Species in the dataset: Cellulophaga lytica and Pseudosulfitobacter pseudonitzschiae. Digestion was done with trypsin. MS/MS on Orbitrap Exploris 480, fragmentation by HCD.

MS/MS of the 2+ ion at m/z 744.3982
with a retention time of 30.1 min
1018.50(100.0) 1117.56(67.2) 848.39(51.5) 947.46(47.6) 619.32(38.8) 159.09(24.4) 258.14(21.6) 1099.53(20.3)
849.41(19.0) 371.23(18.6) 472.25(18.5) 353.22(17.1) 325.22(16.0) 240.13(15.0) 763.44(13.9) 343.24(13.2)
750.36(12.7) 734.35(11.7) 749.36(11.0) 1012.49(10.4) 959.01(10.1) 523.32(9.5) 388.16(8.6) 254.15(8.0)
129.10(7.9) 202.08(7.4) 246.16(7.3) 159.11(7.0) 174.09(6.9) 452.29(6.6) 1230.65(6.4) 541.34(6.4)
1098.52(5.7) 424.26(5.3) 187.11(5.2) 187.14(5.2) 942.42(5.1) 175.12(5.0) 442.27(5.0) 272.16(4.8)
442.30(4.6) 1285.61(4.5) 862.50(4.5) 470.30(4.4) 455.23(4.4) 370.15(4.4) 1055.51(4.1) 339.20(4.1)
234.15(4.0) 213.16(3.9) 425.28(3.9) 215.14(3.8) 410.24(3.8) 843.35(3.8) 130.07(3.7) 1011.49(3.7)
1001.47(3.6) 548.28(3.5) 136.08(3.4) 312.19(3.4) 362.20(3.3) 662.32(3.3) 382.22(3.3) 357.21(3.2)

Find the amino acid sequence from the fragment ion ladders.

The precursor at m/z 744.3982 with charge 2+ has a neutral mass of 1486.782 Da.

From the C-terminus, the y series, with water plus one proton (19.018) as its origin:
y1 175.12: +156.10 = R
y2 246.16: +71.04 = A
y4 472.25: +226.09 = a gap (could be E + P, in either order)
y5 619.32: +147.07 = F
y6 734.35: +115.03 = D
y7 848.39: +114.04 = N
y8 947.46: +99.07 = V
y9 1018.50: +71.04 = A
y10 1117.56: +99.06 = V
y11 1230.65: +113.09 = L/I
MH+ exceeds the last y ion by 257.14, corresponding to a gap (could be E + K, or R + T, in either order)

b series read N-terminus first; origin at a proton (1.007):
b 258.14: +257.13 = a gap (could be A + W, or E + K, or R + T, in either order)
b 371.23: +113.09 = L/I
b 470.30: +99.07 = V
b 541.34: +71.04 = A

The steps fix [257.13]LVAVNDF[226.09]AR, where a mass stands for residues that they leave open. Leu and Ile weigh the same, so both are written L.

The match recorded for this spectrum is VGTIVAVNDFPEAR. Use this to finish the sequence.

257.13 = VGT (calculated 257.138)
226.09 = PE (calculated 226.095)
Calculated mass 1486.778 Da; observed 1486.782 Da.

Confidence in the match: 99%
Explained peaks: 175.12: y1, 246.16: y2, 472.25: y4, 619.32: y5, 734.35: y6, 848.39: y7, 947.46: y8, 1018.50: y9, 1117.56: y10, 1230.65: y11, 258.14: b3, 371.23: b4, 470.30: b5, 541.34: b6, 455.23: y4-NH3, 1001.47: y9-NH3, 240.13: b3-H2O, 353.22: b4-H2O, 452.29: b5-H2O, 523.32: b6-H2O, 129.10: a2, 343.24: a4, 187.14: TI-CO internal, 213.16: IV internal, 215.14: TI internal, 254.15: GTI-H2O internal, 272.16: GTI internal